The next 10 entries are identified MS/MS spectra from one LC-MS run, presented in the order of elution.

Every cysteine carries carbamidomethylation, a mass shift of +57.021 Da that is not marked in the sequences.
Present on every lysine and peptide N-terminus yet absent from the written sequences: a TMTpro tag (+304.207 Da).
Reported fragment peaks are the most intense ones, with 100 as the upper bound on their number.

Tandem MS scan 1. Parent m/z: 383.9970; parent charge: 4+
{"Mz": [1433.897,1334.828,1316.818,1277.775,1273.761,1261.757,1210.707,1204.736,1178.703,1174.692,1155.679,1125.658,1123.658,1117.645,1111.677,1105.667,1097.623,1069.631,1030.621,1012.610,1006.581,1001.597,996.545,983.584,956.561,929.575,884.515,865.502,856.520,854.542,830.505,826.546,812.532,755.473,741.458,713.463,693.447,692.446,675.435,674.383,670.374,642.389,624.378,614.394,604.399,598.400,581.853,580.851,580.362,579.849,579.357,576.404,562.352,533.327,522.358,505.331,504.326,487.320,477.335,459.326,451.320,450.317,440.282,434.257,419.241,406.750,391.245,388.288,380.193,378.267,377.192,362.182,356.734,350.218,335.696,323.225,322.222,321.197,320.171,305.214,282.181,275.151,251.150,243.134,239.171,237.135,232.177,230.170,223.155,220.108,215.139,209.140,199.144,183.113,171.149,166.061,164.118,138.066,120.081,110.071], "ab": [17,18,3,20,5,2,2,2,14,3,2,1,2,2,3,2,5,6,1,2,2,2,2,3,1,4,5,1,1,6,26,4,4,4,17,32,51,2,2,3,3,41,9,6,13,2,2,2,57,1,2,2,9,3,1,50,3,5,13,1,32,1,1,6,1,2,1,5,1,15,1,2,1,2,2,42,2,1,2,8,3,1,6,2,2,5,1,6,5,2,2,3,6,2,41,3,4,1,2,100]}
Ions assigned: 451.320 = y1 +K, 580.362 = y2 +E, 693.447 = y3 +L, 830.505 = y4 +H, 929.575 = y5 +V, 1030.621 = y6 +T, 604.399 = b3 +VVT, 562.352 = y2-H2O, 675.435 = y3-H2O, 406.750 = y4-H2O^2, 1012.610 = y6-H2O, 1111.677 = y7-H2O, 576.404 = a3, 350.218 = internal VHL, 362.182 = internal HLE-H2O, 380.193 = internal HLE, 110.071 = H immonium, 305.214 = intact tag
Interpretation: VVTVHLEK
Posterior probability: 99%

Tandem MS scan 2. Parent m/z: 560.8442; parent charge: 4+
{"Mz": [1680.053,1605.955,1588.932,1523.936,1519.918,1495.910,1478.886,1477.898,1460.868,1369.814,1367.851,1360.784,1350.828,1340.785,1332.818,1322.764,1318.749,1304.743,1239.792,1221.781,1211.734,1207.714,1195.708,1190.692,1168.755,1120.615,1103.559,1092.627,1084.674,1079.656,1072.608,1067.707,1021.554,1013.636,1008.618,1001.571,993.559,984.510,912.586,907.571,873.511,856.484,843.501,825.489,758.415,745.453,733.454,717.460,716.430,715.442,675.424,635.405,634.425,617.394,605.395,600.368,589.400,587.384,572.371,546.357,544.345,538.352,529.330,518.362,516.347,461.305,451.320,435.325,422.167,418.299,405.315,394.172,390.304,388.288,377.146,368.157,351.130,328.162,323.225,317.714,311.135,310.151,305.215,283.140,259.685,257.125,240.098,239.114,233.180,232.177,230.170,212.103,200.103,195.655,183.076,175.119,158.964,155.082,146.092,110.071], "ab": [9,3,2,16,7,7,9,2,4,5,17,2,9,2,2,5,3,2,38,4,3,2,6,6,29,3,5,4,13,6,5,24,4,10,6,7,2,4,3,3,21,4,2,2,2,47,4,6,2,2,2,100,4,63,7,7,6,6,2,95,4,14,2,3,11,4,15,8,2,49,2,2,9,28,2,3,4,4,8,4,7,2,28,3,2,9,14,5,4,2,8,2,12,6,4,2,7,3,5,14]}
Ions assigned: 451.320 = y1 +K, 538.352 = y2 +S, 635.405 = y3 +P, 1067.707 = y4 +K, 1168.755 = y5 +T, 1239.792 = y6 +A, 1367.851 = y7 +Q, 1495.910 = y8 +Q, 418.299 = b1 +I, 546.357 = b2 +Q, 617.394 = b3 +A, 745.453 = b4 +Q, 873.511 = b5 +Q, 1001.571 = b6 +Q, 1072.608 = b7 +A, 1605.955 = b9 +TK, 1221.781 = y6-H2O, 1350.828 = y7-NH3, 675.424 = y7-H2O^2, 1477.898 = y8-H2O, 1478.886 = y8-NH3, 529.330 = b2-NH3, 600.368 = b3-NH3, 856.484 = b5-NH3, 1588.932 = b9-NH3, 843.501 = b10-NH3^2, 390.304 = a1, 518.362 = a2, 589.400 = a3, 717.460 = a4, 200.103 = internal QA, 257.125 = internal QQ, 328.162 = internal QAQ, 587.384 = internal ATK-H2O, 605.395 = internal ATK, 733.454 = internal QATK, 305.215 = intact tag
Interpretation: IQAQQQATKPSK
Posterior probability: 99%

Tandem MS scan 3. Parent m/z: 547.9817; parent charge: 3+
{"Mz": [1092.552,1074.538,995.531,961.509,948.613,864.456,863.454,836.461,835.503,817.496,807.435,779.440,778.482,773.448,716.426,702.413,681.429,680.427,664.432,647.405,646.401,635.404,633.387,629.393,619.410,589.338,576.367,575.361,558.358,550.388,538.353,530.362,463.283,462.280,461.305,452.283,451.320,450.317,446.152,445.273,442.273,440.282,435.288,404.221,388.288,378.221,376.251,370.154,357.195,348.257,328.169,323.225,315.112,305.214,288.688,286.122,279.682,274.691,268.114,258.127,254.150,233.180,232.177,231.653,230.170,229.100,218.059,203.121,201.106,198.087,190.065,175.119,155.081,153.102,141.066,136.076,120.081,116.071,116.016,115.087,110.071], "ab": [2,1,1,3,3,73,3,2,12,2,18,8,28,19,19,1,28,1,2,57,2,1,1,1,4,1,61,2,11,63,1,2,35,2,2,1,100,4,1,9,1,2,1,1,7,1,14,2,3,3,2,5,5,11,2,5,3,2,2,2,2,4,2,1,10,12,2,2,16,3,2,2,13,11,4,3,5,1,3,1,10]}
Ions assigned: 451.320 = y1 +K, 550.388 = y2 +V, 681.429 = y3 +M, 778.482 = y4 +P, 835.503 = y5 +G, 995.531 = y6 +C, 376.251 = b1 +A, 463.283 = b2 +S, 576.367 = b3 +L, 647.405 = b4 +A, 807.435 = b5 +C, 864.456 = b6 +G, 961.509 = b7 +P, 1092.552 = b8 +M, 445.273 = b2-H2O, 558.358 = b3-H2O, 629.393 = b4-H2O, 1074.538 = b8-H2O, 348.257 = a1, 435.288 = a2, 619.410 = a4, 779.440 = a5, 836.461 = a6, 155.081 = internal GP, 190.065 = internal CG-CO, 201.106 = internal PM-CO, 218.059 = internal CG, 229.100 = internal PM, 286.122 = internal GPM, 315.112 = internal CGP, 328.169 = internal PMV, 446.152 = internal CGPM, 305.214 = intact tag
Interpretation: ASLACGPMVK
Posterior probability: 99%

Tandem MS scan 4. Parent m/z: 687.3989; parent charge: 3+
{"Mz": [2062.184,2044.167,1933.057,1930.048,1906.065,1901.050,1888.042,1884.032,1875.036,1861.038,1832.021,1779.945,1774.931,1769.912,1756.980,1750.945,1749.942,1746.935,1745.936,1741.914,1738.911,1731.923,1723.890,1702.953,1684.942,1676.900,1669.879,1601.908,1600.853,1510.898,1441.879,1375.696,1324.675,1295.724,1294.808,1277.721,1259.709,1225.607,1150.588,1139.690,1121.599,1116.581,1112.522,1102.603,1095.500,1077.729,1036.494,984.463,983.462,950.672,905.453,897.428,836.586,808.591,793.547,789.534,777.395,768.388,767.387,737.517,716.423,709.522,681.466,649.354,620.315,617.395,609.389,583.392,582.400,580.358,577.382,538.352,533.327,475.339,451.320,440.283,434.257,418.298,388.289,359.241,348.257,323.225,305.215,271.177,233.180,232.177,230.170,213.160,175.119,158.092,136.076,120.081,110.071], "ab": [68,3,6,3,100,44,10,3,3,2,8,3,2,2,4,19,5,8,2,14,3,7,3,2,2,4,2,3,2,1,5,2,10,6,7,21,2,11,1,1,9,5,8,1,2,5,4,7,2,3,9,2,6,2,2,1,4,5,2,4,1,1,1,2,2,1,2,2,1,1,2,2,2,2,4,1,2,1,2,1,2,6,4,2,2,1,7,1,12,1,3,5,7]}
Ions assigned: 175.119 = y1 +R, 359.241 = y3 +AI, 620.315 = y5 +CT, 767.387 = y6 +F, 983.462 = y8 +SE, 737.517 = b1 +K, 836.586 = b2 +V, 475.339 = b3^2 +L, 1077.729 = b4 +Q, 158.092 = y1-NH3, 271.177 = y2-NH3, 709.522 = a1, 808.591 = a2, 120.081 = F immonium, 305.215 = intact tag
Interpretation: KVLQSEFCTAIR
Posterior probability: 90%

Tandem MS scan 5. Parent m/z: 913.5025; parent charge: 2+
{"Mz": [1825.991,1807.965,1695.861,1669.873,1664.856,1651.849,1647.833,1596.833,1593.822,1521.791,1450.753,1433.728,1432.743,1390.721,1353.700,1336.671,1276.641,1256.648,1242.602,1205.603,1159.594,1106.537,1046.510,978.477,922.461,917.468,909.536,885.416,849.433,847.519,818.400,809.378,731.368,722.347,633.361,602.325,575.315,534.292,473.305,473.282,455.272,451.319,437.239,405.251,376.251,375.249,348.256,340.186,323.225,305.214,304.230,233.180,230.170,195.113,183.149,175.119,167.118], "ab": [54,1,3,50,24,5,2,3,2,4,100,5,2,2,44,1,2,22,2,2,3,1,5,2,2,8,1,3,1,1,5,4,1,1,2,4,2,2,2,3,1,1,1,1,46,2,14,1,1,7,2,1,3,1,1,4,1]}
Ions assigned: 175.119 = y1 +R, 473.282 = y4 +QVA, 602.325 = y5 +E, 731.368 = y6 +E, 818.400 = y7 +S, 917.468 = y8 +V, 1046.510 = y9 +E, 1159.594 = y10 +L, 1256.648 = y11 +P, 1450.753 = y13 +PP, 376.251 = b1 +A, 473.305 = b2 +P, 909.536 = b6, 455.272 = y4-H2O, 1336.671 = y12-NH3, 1432.743 = y13-H2O, 1433.728 = y13-NH3, 348.256 = a1, 1825.991 = prec, 167.118 = internal PP-CO, 195.113 = internal PP, 340.186 = internal PLE, 405.251 = internal PPPL, 437.239 = internal PPLE, 534.292 = internal PPPLE, 633.361 = internal PPPLEV, 305.214 = intact tag
Interpretation: APPPLEVSEEQVAR
Posterior probability: 99%

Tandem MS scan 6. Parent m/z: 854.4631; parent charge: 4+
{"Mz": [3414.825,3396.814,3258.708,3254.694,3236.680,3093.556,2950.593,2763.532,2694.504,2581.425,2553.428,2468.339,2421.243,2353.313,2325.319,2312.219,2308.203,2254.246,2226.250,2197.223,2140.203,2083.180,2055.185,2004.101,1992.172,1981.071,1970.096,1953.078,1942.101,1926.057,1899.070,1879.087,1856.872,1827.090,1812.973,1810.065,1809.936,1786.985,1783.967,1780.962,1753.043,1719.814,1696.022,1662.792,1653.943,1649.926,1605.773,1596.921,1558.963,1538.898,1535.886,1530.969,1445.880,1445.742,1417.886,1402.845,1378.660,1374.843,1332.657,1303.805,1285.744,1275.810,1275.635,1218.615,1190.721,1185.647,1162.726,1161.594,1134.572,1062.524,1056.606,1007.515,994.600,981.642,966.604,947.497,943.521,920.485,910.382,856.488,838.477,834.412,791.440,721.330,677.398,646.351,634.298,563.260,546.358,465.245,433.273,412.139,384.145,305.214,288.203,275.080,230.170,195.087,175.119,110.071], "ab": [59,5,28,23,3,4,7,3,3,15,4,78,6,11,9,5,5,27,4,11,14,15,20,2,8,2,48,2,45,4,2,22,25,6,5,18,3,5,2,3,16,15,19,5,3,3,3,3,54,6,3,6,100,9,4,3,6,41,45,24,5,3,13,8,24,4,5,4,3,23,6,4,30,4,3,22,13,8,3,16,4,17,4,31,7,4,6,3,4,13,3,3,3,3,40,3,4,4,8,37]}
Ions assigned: 175.119 = y1 +R, 288.203 = y2 +I, 563.260 = y4 +CD, 634.298 = y5 +A, 721.330 = y6 +S, 834.412 = y7 +I, 947.497 = y8 +L, 1062.524 = y9 +D, 1161.594 = y10 +V, 1218.615 = y11 +G, 1275.635 = y12 +G, 1332.657 = y13 +G, 1445.742 = y14 +I, 1605.773 = y15 +C, 1662.792 = y16 +G, 1719.814 = y17 +G, 1856.872 = y18 +H, 2421.243 = y24, 2950.593 = y26 +PK, 465.245 = b1 +C, 994.600 = b3 +PK, 1190.721 = b5 +PV, 1303.805 = b6 +I, 1374.843 = b7 +A, 1445.880 = b8 +A, 1558.963 = b9 +I, 1696.022 = b10 +H, 1753.043 = b11 +G, 1810.065 = b12 +G, 1970.096 = b13 +C, 2083.180 = b14 +I, 2140.203 = b15 +G, 2197.223 = b16 +G, 2254.246 = b17 +G, 2353.313 = b18 +V, 2468.339 = b19 +D, 2581.425 = b20 +L, 2694.504 = b21 +I, 1953.078 = b13-NH3, 2763.532 = b22-H2O, 966.604 = a3, 1162.726 = a5, 1275.810 = a6, 1417.886 = a8, 1530.969 = a9, 1942.101 = a13, 2055.185 = a14, 2226.250 = a17, 2325.319 = a18, 2553.428 = a20, 3414.825 = prec, 195.087 = internal HG, 275.080 = internal GGC, 412.139 = internal HGGC, 110.071 = H immonium, 305.214 = intact tag
Interpretation: CPKPVIAAIHGGCIGGGVDLISACDIR
Posterior probability: 99%

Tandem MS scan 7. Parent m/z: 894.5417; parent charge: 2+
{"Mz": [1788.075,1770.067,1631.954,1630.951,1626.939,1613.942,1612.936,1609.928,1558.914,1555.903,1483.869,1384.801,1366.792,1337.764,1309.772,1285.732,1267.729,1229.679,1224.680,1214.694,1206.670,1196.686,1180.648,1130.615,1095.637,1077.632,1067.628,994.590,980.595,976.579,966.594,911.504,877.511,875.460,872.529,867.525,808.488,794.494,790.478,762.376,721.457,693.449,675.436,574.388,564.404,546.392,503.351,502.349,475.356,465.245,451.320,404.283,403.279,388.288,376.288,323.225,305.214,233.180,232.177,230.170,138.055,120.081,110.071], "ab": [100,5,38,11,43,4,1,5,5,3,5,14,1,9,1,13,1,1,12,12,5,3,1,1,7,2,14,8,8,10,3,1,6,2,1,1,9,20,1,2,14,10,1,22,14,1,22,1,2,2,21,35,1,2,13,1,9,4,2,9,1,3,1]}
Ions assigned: 451.320 = y1 +K, 564.404 = y2 +L, 693.449 = y3 +E, 794.494 = y4 +T, 980.595 = y6 +SV, 1067.628 = y7 +S, 1214.694 = y8 +F, 1285.732 = y9 +A, 1384.801 = y10 +V, 404.283 = b1 +V, 503.351 = b2 +V, 574.388 = b3 +A, 721.457 = b4 +F, 808.488 = b5 +S, 994.590 = b7 +SV, 1095.637 = b8 +T, 1224.680 = b9 +E, 1337.764 = b10 +L, 675.436 = y3-H2O, 1196.686 = y8-H2O, 1267.729 = y9-H2O, 1366.792 = y10-H2O, 790.478 = b5-H2O, 877.511 = b6-H2O, 976.579 = b7-H2O, 1077.632 = b8-H2O, 1206.670 = b9-H2O, 376.288 = a1, 475.356 = a2, 546.392 = a3, 966.594 = a7, 1309.772 = a10, 1788.075 = prec, 120.081 = F immonium, 305.214 = intact tag
Interpretation: VVAFSSVTELK
Posterior probability: 99%

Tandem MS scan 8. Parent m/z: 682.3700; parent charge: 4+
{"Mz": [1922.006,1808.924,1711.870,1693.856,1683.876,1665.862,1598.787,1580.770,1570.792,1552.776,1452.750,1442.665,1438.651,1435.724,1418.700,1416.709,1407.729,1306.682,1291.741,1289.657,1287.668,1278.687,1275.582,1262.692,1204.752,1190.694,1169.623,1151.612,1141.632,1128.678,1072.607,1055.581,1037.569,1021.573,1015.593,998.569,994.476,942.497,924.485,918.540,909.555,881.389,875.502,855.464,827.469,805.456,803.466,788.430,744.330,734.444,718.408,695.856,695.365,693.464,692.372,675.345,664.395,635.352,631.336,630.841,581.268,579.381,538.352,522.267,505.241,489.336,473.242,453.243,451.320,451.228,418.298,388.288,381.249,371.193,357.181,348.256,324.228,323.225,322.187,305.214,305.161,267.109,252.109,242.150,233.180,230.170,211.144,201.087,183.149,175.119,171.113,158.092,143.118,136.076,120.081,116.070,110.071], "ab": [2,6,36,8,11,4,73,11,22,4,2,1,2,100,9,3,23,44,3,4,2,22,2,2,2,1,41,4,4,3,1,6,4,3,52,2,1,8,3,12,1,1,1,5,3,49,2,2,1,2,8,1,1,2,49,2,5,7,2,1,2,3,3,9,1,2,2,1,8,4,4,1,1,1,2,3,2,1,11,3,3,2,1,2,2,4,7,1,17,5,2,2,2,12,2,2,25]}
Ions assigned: 175.119 = y1 +R, 322.187 = y2 +F, 451.228 = y3 +E, 522.267 = y4 +A, 635.352 = y5 +L, 692.372 = y6 +G, 805.456 = y7 +L, 918.540 = y8 +I, 1015.593 = y9 +P, 1128.678 = y10 +L, 1291.741 = y11 +Y, 418.298 = b1 +I, 489.336 = b2 +A, 718.408 = b4 +ND, 855.464 = b5 +H, 942.497 = b6 +S, 1055.581 = b7 +L, 1169.623 = b8 +N, 1306.682 = b9 +H, 1435.724 = b10 +E, 1598.787 = b11 +Y, 1711.870 = b12 +L, 1808.924 = b13 +P, 1922.006 = b14 +I, 158.092 = y1-NH3, 305.161 = y2-NH3, 505.241 = y4-NH3, 675.345 = y6-NH3, 788.430 = y7-NH3, 998.569 = y9-NH3, 924.485 = b6-H2O, 1037.569 = b7-H2O, 1151.612 = b8-H2O, 1289.657 = b9-NH3, 1418.700 = b10-NH3, 1580.770 = b11-H2O, 1693.856 = b12-H2O, 827.469 = a5, 1141.632 = a8, 1278.687 = a9, 1407.729 = a10, 1570.792 = a11, 1683.876 = a12, 143.118 = internal LG-CO, 171.113 = internal LG, 183.149 = internal LP-CO, 201.087 = internal AE, 211.144 = internal LP, 242.150 = internal GLA, 252.109 = internal NH, 267.109 = internal HE, 324.228 = internal LPI, 371.193 = internal GLAE, 381.249 = internal PILG, 110.071 = H immonium, 120.081 = F immonium, 136.076 = Y immonium, 305.214 = intact tag
Interpretation: IANDHSLNHEYLPILGLAEFR
Posterior probability: 99%

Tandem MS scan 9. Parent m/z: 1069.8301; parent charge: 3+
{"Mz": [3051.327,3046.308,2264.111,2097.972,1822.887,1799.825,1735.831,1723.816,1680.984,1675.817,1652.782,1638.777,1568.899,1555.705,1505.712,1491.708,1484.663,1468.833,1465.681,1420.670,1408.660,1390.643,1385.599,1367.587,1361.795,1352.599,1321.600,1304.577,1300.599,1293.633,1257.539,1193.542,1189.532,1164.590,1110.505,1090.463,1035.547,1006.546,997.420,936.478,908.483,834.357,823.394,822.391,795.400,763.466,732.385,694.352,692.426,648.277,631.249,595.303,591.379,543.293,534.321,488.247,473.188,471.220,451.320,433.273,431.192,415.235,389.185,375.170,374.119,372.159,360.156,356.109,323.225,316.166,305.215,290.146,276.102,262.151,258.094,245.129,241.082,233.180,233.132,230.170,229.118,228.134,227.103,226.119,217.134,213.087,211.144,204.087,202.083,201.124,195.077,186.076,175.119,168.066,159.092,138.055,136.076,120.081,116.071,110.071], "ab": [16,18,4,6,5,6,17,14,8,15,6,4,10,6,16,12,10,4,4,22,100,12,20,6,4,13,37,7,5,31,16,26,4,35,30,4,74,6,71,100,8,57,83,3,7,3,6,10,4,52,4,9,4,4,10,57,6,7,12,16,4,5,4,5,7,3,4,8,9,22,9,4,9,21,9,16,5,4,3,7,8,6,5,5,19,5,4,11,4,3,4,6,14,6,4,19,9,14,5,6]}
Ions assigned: 175.119 = y1 +R, 262.151 = y2 +S, 488.247 = y4 +PE, 648.277 = y5 +C, 834.357 = y6 +W, 997.420 = y7 +Y, 1110.505 = y8 +I, 1257.539 = y9 +M(ox), 1385.599 = y10 +Q, 1484.663 = y11 +V, 1555.705 = y12 +A, 1799.825 = y14 +PF, 433.273 = b1 +Q, 534.321 = b2 +T, 694.352 = b3 +C, 823.394 = b4 +E, 936.478 = b5 +I, 1035.547 = b6 +V, 1164.590 = b7 +E, 1293.633 = b8 +E, 1408.660 = b9 +D, 1505.712 = b10 +P, 1652.782 = b11 +F, 1723.816 = b12 +A, 1822.887 = b13 +V, 2097.972 = b15 +QM(ox), 471.220 = y4-NH3, 631.249 = y5-NH3, 1193.542 = y9-CH4SO, 1321.600 = y10-CH4SO, 1367.587 = y10-H2O, 1420.670 = y11-CH4SO, 1491.708 = y12-CH4SO, 1638.777 = y13-CH4SO, 1735.831 = y14-CH4SO, 1390.643 = b9-H2O, 795.400 = a4, 908.483 = a5, 201.124 = internal VE-CO, 213.087 = internal DP, 217.134 = internal PF-CO, 227.103 = internal PE, 228.134 = internal VQ, 229.118 = internal VE, 245.129 = internal PF, 276.102 = internal QM(ox), 316.166 = internal PFA, 356.109 = internal EED-H2O, 360.156 = internal DPF, 374.119 = internal EED, 375.170 = internal VQM(ox), 389.185 = internal QM(ox)I, 415.235 = internal PFAV, 431.192 = internal DPFA, 473.188 = internal VEED, 543.293 = internal PFAVQ, 120.081 = F immonium, 136.076 = Y immonium, 159.092 = W immonium, 305.215 = intact tag
Interpretation: QTCEIVEEDPFAVQM(ox)IYWCPESR
Posterior probability: 99%

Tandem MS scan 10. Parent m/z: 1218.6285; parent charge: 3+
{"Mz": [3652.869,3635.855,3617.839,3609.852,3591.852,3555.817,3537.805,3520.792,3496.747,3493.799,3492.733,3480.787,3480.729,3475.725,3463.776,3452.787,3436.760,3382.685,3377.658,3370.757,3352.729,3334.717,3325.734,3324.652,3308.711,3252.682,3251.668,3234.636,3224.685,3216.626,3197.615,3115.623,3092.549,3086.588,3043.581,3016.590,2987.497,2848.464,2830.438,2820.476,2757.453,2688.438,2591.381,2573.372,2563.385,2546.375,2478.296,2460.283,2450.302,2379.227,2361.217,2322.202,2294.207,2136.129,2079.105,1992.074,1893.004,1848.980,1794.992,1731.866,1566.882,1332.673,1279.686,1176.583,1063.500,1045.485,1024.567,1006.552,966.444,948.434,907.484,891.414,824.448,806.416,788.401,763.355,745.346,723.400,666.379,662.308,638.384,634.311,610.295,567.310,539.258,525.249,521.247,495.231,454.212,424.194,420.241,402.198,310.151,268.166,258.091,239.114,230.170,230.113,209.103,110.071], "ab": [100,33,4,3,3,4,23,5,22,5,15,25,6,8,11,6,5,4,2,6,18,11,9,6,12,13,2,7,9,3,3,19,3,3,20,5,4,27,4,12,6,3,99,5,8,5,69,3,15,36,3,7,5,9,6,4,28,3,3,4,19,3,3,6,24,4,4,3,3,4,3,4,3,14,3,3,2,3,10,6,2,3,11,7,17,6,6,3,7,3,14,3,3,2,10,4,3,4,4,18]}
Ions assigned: 402.198 = y4, 539.258 = y5 +H, 610.295 = y6 +A, 806.416 = y8 +PV, 966.444 = y9 +C, 1063.500 = y10 +P, 1176.583 = y11 +L, 1332.673 = y13 +GV, 2830.438 = y28, 3234.636 = y32, 420.241 = b1 +D, 567.310 = b2 +F, 666.379 = b3 +V, 723.400 = b4 +G, 824.448 = b5 +T, 1024.567 = b7 +TV, 1566.882 = b12, 1893.004 = b16, 1992.074 = b17 +V, 2079.105 = b18 +S, 2136.129 = b19 +G, 2322.202 = b20 +W, 2379.227 = b21 +G, 2478.296 = b22 +V, 2591.381 = b23 +L, 2688.438 = b24 +P, 2848.464 = b25 +C, 3115.623 = b28 +PVA, 3252.682 = b29 +H, 521.247 = y5-H2O, 948.434 = y9-H2O, 1045.485 = y10-H2O, 3216.626 = y32-H2O, 907.484 = b6-H2O, 1006.552 = b7-H2O, 1279.686 = b10-H2O, 2361.217 = b21-H2O, 2460.283 = b22-H2O, 2573.372 = b23-H2O, 3463.776 = b31-H2O, 3520.792 = b32-H2O, 638.384 = a3, 2294.207 = a20, 2450.302 = a22, 2563.385 = a23, 2820.476 = a25, 3224.685 = a29, 209.103 = internal AH, 230.113 = internal TQ, 239.114 = internal HT, 258.091 = internal PC, 268.166 = internal PVA, 310.151 = internal AHT, 424.194 = internal HTQG, 454.212 = internal PCPV, 525.249 = internal PCPVA, 662.308 = internal PCPVAH, 110.071 = H immonium
Interpretation: DFVGTTVSSVLRPGGDVSGWGVLPCPVAHTQGP
Posterior probability: 99%

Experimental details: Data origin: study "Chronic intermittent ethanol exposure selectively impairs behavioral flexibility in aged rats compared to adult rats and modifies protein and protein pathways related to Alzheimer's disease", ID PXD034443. The sample comes from Rattus norvegicus. Experimental condition: material: hippocampus; time: young adult (8 weeks old at start); tmt mix: ethanol gavage and water gavage rats; fraction: 14. Enzymatic digestion was performed using trypsin. The spectra were recorded on Q Exactive HF.